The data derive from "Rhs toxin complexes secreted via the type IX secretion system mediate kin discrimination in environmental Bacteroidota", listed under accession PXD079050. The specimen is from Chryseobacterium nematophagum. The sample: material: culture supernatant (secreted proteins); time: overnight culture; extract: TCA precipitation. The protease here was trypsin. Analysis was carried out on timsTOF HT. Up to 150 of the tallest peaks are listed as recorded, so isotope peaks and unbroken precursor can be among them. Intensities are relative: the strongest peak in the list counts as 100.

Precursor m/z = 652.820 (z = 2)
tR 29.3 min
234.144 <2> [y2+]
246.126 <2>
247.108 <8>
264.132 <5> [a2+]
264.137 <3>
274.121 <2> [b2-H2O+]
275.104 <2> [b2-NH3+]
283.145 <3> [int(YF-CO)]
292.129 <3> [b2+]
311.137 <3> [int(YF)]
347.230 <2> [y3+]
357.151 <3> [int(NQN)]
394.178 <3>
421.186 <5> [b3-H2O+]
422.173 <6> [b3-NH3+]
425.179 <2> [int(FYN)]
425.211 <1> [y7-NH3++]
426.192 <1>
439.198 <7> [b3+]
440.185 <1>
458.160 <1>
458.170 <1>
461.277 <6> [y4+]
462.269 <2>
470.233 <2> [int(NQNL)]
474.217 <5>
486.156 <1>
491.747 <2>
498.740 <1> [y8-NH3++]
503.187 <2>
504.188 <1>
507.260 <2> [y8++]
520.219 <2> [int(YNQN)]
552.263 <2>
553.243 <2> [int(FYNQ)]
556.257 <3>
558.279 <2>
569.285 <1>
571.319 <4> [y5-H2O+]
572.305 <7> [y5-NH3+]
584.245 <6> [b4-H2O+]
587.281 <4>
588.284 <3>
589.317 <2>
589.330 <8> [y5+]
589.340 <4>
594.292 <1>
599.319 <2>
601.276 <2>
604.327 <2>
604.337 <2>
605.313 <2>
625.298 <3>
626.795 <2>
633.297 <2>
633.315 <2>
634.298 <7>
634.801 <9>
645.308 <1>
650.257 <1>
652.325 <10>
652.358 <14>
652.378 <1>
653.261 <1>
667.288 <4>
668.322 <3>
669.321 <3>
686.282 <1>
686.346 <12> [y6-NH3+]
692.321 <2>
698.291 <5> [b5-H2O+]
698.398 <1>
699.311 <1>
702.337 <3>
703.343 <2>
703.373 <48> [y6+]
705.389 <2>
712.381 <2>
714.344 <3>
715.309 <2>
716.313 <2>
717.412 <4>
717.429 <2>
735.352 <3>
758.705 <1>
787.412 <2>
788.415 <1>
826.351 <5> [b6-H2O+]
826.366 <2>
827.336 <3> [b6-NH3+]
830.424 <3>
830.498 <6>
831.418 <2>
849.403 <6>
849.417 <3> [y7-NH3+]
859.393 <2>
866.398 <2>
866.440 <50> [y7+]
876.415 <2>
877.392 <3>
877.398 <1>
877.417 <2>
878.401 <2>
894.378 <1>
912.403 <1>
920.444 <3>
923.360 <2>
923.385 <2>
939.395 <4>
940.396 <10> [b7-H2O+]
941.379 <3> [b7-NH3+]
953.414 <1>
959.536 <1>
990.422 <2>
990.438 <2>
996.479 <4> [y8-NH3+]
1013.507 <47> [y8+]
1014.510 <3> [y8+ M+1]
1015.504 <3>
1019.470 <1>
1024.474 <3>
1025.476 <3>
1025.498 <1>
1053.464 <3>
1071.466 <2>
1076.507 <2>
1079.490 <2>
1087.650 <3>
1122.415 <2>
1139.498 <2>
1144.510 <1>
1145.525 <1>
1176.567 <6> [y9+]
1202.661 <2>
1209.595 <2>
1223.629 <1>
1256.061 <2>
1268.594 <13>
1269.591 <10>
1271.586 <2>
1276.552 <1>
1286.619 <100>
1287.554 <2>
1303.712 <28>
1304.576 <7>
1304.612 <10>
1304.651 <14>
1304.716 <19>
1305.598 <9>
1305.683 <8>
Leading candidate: QYFYNQNLSK, very high
Mods: none
Elemental formula: C60H85N15O18
Monoisotopic mass: 1303.6197 Da
Bond coverage: 8 of 9
From protein: Outer membrane protein assembly factor BamD (bamD, A0A3M7TGE9)
Taxon: Chryseobacterium nematophagum
Measured neutral mass: 1303.625 Da